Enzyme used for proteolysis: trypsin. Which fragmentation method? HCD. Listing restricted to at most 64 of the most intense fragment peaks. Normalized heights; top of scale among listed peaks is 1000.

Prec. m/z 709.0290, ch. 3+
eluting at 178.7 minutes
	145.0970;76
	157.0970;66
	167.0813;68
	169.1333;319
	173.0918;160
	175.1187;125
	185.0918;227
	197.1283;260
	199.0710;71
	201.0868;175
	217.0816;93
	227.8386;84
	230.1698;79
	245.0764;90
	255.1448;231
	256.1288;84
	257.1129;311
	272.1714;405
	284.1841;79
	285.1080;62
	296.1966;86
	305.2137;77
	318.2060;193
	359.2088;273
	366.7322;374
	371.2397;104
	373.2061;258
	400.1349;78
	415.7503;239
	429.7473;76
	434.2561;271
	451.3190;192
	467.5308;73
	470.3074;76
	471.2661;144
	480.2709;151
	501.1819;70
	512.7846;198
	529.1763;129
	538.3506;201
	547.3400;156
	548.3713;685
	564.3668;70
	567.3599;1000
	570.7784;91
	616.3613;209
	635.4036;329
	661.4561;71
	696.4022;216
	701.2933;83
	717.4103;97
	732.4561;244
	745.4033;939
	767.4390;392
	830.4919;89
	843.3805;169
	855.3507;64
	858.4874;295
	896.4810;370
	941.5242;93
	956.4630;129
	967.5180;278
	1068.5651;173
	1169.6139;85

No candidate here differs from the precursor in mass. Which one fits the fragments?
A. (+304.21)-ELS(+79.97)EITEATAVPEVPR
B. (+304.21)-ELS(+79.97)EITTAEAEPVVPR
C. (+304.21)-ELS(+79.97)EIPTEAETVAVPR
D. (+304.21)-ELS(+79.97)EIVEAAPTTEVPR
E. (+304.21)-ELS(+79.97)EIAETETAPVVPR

B ((+304.21)-ELS(+79.97)EITTAEAEPVVPR).

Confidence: very high, 99%
Fragment annotation: 175.12 (y1); 272.17 (y2); 371.24 (y3); 470.31 (y4); 567.36 (y5); 284.18 (y5(2+)); 696.40 (y6); 767.44 (y7); 896.48 (y8); 967.52 (y9); 1068.57 (y10); 1169.61 (y11); 434.26 (b1); 547.34 (b2); 843.38 (b4); 956.46 (b5); 255.14 (y2-NH3); 616.36 (b3-H3PO4); 745.40 (b4-H3PO4); 858.49 (b5-H3PO4); 145.10 (int TA-CO); 169.13 (int PV-CO); 173.09 (int TA); 197.13 (int PV); 201.09 (int AE); 296.20 (int PVV); 305.21 (whole tag)